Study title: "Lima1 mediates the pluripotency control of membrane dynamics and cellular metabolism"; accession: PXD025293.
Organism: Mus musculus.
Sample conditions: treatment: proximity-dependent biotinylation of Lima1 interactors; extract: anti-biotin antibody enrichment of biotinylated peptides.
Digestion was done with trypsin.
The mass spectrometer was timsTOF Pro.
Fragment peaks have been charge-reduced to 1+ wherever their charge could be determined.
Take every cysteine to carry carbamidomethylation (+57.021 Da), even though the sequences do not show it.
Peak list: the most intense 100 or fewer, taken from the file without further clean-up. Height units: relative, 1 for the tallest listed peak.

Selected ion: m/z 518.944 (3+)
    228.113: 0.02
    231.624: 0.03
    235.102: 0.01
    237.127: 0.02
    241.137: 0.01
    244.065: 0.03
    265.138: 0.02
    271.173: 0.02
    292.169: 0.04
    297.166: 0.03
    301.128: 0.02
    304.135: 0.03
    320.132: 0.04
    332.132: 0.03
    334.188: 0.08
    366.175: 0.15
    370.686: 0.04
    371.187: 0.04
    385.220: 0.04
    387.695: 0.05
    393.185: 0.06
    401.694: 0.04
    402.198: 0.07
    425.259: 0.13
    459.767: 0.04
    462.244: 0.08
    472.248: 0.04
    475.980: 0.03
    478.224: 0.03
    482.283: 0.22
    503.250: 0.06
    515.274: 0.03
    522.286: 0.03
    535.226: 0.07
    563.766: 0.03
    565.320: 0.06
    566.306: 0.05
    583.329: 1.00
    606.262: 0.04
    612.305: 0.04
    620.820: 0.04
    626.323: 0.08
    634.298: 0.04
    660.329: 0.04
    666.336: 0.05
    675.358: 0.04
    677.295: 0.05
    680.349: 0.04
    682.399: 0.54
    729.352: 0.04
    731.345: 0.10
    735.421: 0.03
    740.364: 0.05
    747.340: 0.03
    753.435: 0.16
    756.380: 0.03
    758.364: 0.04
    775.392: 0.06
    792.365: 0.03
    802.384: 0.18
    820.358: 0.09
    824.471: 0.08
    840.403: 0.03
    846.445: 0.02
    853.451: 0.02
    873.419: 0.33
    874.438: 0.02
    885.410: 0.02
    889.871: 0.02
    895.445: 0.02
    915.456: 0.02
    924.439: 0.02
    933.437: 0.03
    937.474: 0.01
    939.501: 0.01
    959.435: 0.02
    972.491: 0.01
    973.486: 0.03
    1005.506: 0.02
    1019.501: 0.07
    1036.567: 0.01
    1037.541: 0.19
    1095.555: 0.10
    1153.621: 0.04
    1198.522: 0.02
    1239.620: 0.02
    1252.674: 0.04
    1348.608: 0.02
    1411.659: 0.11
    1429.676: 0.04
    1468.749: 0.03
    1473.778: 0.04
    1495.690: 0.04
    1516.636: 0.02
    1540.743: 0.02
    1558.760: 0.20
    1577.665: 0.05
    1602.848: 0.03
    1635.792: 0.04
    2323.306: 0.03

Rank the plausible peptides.
PVHQGPDAAVTGHIR (99%)

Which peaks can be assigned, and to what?
583.329 y5
682.399 y6
873.419 b9
482.283 y4
802.384 b8
753.435 y7
366.175 b7^2
425.259 y3
731.345 b7
824.471 y8
334.188 b3
462.244 b4
565.320 y5-H2O
393.185 b8-NH3^2
566.306 y5-NH3
401.694 b8^2
292.169 y5^2
735.421 y7-H2O
231.624 b4^2
271.173 y2-NH3
939.501 y9
972.491 b10